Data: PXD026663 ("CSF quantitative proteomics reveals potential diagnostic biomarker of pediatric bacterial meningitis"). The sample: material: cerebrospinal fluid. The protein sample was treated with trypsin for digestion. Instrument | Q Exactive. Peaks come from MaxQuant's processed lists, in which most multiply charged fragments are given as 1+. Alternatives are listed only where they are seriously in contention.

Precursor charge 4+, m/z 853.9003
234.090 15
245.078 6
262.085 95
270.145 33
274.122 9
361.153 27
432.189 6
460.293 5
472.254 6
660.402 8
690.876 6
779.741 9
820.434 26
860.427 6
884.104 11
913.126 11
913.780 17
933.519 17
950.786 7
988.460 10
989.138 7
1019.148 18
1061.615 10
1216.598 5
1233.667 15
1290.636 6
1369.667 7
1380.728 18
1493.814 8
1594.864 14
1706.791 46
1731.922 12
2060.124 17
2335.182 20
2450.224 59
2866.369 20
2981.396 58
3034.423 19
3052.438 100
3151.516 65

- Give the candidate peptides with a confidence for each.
  TC(+57.02)VADESAEN(+0.98)C(+57.02)DKSLHTLFGDKLC(+57.02)TVATLR (fairly high)

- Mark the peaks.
  a_2 at 234.090, internal-DE at 245.078, b_2 at 262.085, internal-LC(+57.02) at 274.122, b_3 at 361.153, b_4 at 432.189, y_4 at 460.293, y_6 at 660.402, y_12(2+) at 690.876, y_7 at 820.434, y_22(3+) at 860.427, y_23(3+) at 884.104, y_24(3+) at 913.126, y_8 at 933.519, y_9 at 1061.615, y_21-H2O(2+) at 1216.598, y_11 at 1233.667, y_12 at 1380.728, y_13 at 1493.814, y_14 at 1594.864, p(2+) at 1706.791, y_15 at 1731.922, y_18 at 2060.124, y_20 at 2335.182, y_21 at 2450.224, y_25 at 2866.369, y_26 at 2981.396, y_27-H2O at 3034.423, y_27 at 3052.438, y_28 at 3151.516

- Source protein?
  Albumin (ALB, P02768), residues 76 to 105.

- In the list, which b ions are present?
  b2, b3 and b4.

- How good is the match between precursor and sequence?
  Since the calculated m/z is 853.9009, the error works out to -0.7 ppm.

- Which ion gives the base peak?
  Peak at m/z 3052.438, assigned y_27: the last 27 residues (ADESAENCDKSLHTLFGDKLCTVATLR), charge 1+.